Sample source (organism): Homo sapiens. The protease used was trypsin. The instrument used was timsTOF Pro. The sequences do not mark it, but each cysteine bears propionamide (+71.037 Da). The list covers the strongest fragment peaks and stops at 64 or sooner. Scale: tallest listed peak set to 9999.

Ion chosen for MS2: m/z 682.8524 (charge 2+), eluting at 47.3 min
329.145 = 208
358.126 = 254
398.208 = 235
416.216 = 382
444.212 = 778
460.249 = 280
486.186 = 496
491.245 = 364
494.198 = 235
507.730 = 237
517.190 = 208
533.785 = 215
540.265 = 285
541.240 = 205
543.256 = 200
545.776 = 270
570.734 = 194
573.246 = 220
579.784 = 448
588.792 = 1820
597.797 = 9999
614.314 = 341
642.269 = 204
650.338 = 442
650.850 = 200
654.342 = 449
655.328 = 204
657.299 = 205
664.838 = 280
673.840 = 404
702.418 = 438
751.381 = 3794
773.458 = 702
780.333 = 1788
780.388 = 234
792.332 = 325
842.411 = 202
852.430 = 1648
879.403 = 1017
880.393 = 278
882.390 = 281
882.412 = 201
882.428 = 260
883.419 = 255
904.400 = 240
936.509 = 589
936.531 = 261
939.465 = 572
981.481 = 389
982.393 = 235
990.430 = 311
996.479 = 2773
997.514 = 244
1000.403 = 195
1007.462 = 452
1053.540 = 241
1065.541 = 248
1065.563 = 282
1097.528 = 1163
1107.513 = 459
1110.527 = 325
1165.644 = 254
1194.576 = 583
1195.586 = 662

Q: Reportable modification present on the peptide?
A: None to report.

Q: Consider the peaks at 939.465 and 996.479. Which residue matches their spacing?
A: Gap 57.014: glycine (G), residue mass 57.021.

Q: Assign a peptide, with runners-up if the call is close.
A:
1) GLPTGSTPLGCYK (0.99)

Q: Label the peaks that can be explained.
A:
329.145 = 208 n/a
358.126 = 254 n/a
398.208 = 235 n/a
416.216 = 382 n/a
444.212 = 778 int. PTGST
460.249 = 280 n/a
486.186 = 496 n/a
491.245 = 364 n/a
494.198 = 235 n/a
507.730 = 237 n/a
517.190 = 208 n/a
533.785 = 215 n/a
540.265 = 285 y10-H2O²⁺
541.240 = 205 y4
543.256 = 200 n/a
545.776 = 270 n/a
570.734 = 194 n/a
573.246 = 220 n/a
579.784 = 448 n/a
588.792 = 1820 y11-H2O²⁺
597.797 = 9999 y11²⁺
614.314 = 341 b7
642.269 = 204 n/a
650.338 = 442 n/a
650.850 = 200 n/a
654.342 = 449 y12²⁺
655.328 = 204 n/a
657.299 = 205 n/a
664.838 = 280 n/a
673.840 = 404 precursor-H2O²⁺
702.418 = 438 n/a
751.381 = 3794 y6
773.458 = 702 n/a
780.333 = 1788 n/a
780.388 = 234 n/a
792.332 = 325 n/a
842.411 = 202 n/a
852.430 = 1648 y7
879.403 = 1017 n/a
880.393 = 278 n/a
882.390 = 281 n/a
882.412 = 201 n/a
882.428 = 260 n/a
883.419 = 255 n/a
904.400 = 240 n/a
936.509 = 589 n/a
936.531 = 261 n/a
939.465 = 572 y8
981.481 = 389 n/a
982.393 = 235 n/a
990.430 = 311 n/a
996.479 = 2773 y9
997.514 = 244 n/a
1000.403 = 195 n/a
1007.462 = 452 n/a
1053.540 = 241 n/a
1065.541 = 248 n/a
1065.563 = 282 n/a
1097.528 = 1163 y10
1107.513 = 459 n/a
1110.527 = 325 n/a
1165.644 = 254 n/a
1194.576 = 583 y11
1195.586 = 662 y11 iso1

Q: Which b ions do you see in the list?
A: b7.

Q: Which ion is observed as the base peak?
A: m/z 597.797 = y11²⁺; the last 11 residues (PTGSTPLGCYK), charge 2+.